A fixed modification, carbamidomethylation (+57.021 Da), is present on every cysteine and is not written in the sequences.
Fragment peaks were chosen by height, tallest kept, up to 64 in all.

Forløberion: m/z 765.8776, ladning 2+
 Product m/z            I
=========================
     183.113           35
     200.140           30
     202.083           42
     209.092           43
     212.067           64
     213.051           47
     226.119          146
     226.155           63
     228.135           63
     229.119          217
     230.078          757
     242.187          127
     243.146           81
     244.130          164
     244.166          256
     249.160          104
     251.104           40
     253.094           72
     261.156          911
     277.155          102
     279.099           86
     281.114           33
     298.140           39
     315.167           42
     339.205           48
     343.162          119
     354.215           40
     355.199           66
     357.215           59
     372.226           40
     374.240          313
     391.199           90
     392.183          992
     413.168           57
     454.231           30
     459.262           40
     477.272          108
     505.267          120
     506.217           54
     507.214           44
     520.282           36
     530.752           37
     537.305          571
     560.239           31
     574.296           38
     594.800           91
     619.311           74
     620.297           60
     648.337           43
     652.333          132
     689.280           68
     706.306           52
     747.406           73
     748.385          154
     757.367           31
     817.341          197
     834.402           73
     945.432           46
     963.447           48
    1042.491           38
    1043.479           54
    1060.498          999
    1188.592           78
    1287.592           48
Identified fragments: a2 (202.08) | b2-H2O (212.07) | b2-NH3 (213.05) | y2-H2O (226.16) | b2 (230.08) | y2 (244.17) | a3 (315.17) | b3 (343.16) | y3-H2O (354.22) | y3-NH3 (355.20) | y3 (372.23) | internal-PEGE (413.17) | b4-NH3 (454.23) | y9²⁺ (530.75) | internal-PEGEF (560.24) | y10²⁺ (594.80) | y5 (648.34) | internal-PEGEFE (689.28) | precursor-NH3²⁺ (757.37) | y7 (834.40) | y8-H2O (945.43) | y8 (963.45) | y9-H2O (1042.49) | y9-NH3 (1043.48) | y9 (1060.50) | y10 (1188.59) | b11 (1287.59)
Best candidate: DNLKPEGEFEQPK (0.99)
Modifications: none
Chemical formula: C67H103N17O24
Theoretical neutral mass: 1529.7362 Da
Precursor error: +2.9 ppm
Backbone bonds with an ion: 8 of 12
Neutral mass: 1529.741 Da
Stretches of unproven order: D1-N2, G7-E8, F9-E10, P12-K13

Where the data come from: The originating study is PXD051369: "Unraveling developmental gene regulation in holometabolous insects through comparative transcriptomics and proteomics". Sampled organism(s): Bombyx mori. Sample details: material: whole animal; time: pupa, day 3 post-pupation; stage: pupa. The proteins underwent trypsin digestion. Note that the data were acquired on Orbitrap Exploris 480 with HCD fragmentation.